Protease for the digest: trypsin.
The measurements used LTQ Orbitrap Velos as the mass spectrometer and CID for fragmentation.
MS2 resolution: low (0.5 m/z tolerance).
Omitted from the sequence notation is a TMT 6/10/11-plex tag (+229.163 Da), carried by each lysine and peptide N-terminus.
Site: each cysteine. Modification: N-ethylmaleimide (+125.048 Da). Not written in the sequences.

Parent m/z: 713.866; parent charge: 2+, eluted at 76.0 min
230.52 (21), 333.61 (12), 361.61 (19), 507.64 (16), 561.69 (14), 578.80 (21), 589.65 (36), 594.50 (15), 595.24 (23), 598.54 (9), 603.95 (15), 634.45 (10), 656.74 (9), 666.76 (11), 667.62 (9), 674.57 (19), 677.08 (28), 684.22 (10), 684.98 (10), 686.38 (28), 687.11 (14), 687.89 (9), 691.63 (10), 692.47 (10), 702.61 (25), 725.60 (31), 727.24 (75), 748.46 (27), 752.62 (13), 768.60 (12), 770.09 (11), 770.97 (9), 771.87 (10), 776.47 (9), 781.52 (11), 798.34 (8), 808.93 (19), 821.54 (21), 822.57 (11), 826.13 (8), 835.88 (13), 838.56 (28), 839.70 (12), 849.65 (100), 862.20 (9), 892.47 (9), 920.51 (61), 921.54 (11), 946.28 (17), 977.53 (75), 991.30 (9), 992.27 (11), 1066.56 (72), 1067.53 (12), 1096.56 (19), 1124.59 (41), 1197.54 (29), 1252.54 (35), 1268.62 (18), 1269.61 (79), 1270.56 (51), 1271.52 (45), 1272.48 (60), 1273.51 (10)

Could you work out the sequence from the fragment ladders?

Neutral mass 1425.717 Da (precursor m/z 713.866, 2+).

With water plus a proton (19.018) as the starting point, the y ladder from the C-terminus reads:
y? 725.60: +706.58 = an unassigned stretch
y? 838.56: +112.96 = L/I
y? 1066.56: +228.00 = C(+125.05)
End of the y ladder to MH+: 360.16 = M with the terminal +229.16

b ladder, read from the N-terminal end, beginning with a proton (1.007):
b2 589.65: +588.64 = a gap consistent with C(+125.05) + M, after taking off the terminal +229.16
b3 702.61: +112.96 = L/I
b4 849.65: +147.04 = F
b5 920.51: +70.86 = A
b6 977.53: +57.02 = G
b7 1124.59: +147.06 = F
b8 1252.54: +127.95 = Q
(MH+ - H2O) less the final b ion: 156.17 = R

Record: peptide MCLFAGFQR, matched; mass 1425.710 Da, calculated. Caveat: nothing in these steps tells L from I.

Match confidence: 99%
Fragment annotation: {"849.65": "b4", "977.53": "b6", "1066.56": "y8", "920.51": "b5", "1124.59": "b7", "589.65": "b2", "1252.54": "b8", "725.60": "y6", "838.56": "y7", "702.61": "b3", "821.54": "y7-NH3 or a4", "674.57": "a3", "839.70": "y7 M+1", "1067.53": "y8 M+1", "921.54": "b5 M+1"}